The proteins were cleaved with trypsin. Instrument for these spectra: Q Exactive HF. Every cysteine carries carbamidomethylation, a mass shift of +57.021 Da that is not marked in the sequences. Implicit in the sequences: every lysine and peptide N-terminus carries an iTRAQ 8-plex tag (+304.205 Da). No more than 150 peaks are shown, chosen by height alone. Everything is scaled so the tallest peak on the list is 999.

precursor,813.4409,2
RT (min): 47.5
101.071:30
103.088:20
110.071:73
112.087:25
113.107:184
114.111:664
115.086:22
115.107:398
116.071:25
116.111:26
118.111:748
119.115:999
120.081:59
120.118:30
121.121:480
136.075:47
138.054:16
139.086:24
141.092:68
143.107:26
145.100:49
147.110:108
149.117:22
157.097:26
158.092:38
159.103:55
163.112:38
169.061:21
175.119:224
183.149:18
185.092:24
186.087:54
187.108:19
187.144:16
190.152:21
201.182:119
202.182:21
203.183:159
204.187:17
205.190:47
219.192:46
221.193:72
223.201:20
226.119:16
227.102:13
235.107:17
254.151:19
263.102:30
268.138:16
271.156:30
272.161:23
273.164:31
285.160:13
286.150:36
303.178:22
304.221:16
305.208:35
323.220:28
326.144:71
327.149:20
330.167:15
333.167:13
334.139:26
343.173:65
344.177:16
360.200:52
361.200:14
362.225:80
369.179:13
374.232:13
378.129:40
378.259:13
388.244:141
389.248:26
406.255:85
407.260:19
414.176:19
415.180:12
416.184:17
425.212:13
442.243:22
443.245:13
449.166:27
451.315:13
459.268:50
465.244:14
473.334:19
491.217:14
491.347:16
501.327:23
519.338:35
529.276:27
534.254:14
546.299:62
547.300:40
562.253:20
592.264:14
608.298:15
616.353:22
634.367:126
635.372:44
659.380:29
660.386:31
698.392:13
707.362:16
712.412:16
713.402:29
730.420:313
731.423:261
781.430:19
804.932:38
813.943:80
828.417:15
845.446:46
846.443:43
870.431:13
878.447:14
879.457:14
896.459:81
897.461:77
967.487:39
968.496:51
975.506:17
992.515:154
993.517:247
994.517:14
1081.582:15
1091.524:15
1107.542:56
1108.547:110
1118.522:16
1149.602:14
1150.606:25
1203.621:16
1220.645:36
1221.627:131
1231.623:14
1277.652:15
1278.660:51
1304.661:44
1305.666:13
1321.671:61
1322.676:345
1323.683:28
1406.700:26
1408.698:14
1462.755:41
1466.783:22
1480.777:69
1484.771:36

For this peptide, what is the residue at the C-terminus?
The residue is arginine (R).

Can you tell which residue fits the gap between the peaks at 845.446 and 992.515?
The spacing of 147.069 matches phenylalanine (F), whose residue mass is 147.068.

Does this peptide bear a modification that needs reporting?
None to report.

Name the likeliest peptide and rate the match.
TLDFDALSVGQR
Reliability: very high, 99%
Runners-up: -

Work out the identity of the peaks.
tag reporter at 119.115, tag reporter at 118.111, tag reporter at 114.111, tag reporter at 121.121, tag reporter at 115.107, y7 at 730.420, y7 iso1 at 731.423, y1 at 175.119, tag reporter at 113.107, y9 at 992.515, b3 at 634.367, b1 at 406.255, b5 at 896.459, b5 iso1 at 897.461, y3-NH3 at 343.173, y5 at 546.299, y10 at 1107.542, y3 at 360.200, y4 at 459.268, y8 at 845.446, b3 iso1 at 635.372, y8 iso1 at 846.443, DFD internal at 378.129, y5 iso1 at 547.300, b6 at 967.487, p-NH3(2+) at 804.932, y1-NH3 at 158.092, y11 at 1220.645, y2-NH3 at 286.150, b2 at 519.338, imm Q at 101.071, tag reporter at 120.118, y7-NH3 at 713.402, y6 at 659.380, y5-NH3 at 529.276, DFDA internal at 449.166, FDA internal at 334.139, tag reporter at 116.111, imm R-NH3 at 112.087, b2-H2O at 501.327, ALS internal at 272.161, y2 at 303.178, y4-NH3 at 442.243, b3-H2O at 616.353, b1 iso1 at 407.260, b4 at 781.430, ALS-H2O internal at 254.151, y9-NH3 at 975.506, y11-NH3 at 1203.621, a2 at 491.347, y7-H2O at 712.412, y3-NH3 iso1 at 344.177, y8-NH3 at 828.417, b5-H2O iso1 at 879.457, b5-H2O at 878.447, b8-H2O at 1149.602, y3 iso1 at 361.200, y4-NH3 iso1 at 443.245, a1 at 378.259